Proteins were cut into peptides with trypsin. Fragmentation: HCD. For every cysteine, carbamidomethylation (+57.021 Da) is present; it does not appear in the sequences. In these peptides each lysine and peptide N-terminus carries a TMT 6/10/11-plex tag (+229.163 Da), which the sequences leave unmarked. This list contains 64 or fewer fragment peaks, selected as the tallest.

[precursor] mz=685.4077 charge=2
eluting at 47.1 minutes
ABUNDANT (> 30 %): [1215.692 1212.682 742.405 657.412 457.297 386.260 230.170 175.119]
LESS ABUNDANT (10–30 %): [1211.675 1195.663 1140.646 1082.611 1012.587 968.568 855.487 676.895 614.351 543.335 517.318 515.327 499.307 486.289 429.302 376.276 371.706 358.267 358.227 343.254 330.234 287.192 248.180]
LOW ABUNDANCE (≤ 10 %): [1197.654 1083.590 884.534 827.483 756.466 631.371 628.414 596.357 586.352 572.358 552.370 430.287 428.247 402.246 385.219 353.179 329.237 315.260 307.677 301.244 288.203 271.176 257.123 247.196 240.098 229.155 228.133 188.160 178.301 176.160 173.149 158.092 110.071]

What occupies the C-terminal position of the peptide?
R, arginine.

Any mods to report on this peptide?
No, nothing to report.

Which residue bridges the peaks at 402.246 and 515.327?
Gap 113.081: leucine or isoleucine (L/I), residue mass 113.084.

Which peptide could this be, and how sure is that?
{"QQQQLLNLR": 0.99}

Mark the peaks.
y1-NH3 158.092
y1 175.119
whole tag 230.170
y2-NH3 271.176
y2 288.203
a1 330.234
b1 358.227
y3-NH3 385.219
y3 402.246
b2 486.289
y4 515.327
a3 586.352
b3 614.351
y5 628.414
p-NH3^2 676.895
b4 742.405
y6 756.466
b5 855.487
y7 884.534
b6 968.568
y8 1012.587
b7 1082.611

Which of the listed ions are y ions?
y1, y2, y3, y4, y5, y6, y7 and y8.

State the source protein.
1-phosphatidylinositol 4,5-bisphosphate phosphodiesterase beta-1 (PLCB1, Q9NQ66, Homo sapiens), residues 1012 to 1020 (not unique: other genes encoding it, 2).

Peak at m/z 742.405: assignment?
You are looking at b4 at m/z 742.405, which corresponds to the first 4 residues (QQQQ), charge 1+.